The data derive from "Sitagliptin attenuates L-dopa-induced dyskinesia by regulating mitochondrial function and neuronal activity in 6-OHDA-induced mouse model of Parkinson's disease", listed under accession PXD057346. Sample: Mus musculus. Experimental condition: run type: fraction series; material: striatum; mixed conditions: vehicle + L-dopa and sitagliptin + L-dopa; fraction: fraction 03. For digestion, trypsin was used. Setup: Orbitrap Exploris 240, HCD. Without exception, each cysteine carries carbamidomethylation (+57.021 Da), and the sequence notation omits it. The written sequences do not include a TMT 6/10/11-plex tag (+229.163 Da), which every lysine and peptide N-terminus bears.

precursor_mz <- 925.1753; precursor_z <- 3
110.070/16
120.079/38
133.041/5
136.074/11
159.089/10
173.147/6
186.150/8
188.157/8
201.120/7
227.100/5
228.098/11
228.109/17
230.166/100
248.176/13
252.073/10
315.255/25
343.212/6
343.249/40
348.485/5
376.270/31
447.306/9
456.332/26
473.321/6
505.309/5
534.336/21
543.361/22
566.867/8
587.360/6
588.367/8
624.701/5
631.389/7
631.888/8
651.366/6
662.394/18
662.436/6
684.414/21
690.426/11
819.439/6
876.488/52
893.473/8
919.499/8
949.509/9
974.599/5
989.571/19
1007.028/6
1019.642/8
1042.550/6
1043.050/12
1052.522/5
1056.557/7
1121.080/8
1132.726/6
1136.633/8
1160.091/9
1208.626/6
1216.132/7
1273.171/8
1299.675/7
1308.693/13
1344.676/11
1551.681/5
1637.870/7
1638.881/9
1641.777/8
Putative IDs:
- LLSFADLFSCEELKQSAK (very high)
Mods: only the fixed ones | Precursor error: -10.8 ppm | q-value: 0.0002 | Taxon: Mus musculus | Measured neutral mass: 2772.504 Da
Fragment ions: 120.079 = imm(F), 133.041 = imm(C(cam)), 201.120 = int. LS, 230.166 = whole tag, 315.255 = a1, 343.249 = b1, 376.270 = y1, 447.306 = y2, 456.332 = b2, 534.336 = y3, 543.361 = b3, 566.867 = y6^2+, 631.389 = y7^2+, 631.888 = y7^2+ isotope, 662.394 = y4, 662.436 = a4, 690.426 = b4, 819.439 = y10^2+, 876.488 = b6, 919.499 = prec-NH3^3+, 949.509 = y12^2+, 989.571 = b7, 1007.028 = y13^2+, 1019.642 = y5, 1042.550 = y14^2+, 1043.050 = y14^2+ isotope, 1056.557 = b14^2+, 1132.726 = y6, 1136.633 = b8, 1216.132 = y17^2+, 1637.870 = y10, 1638.881 = y10 isotope, 1641.777 = b12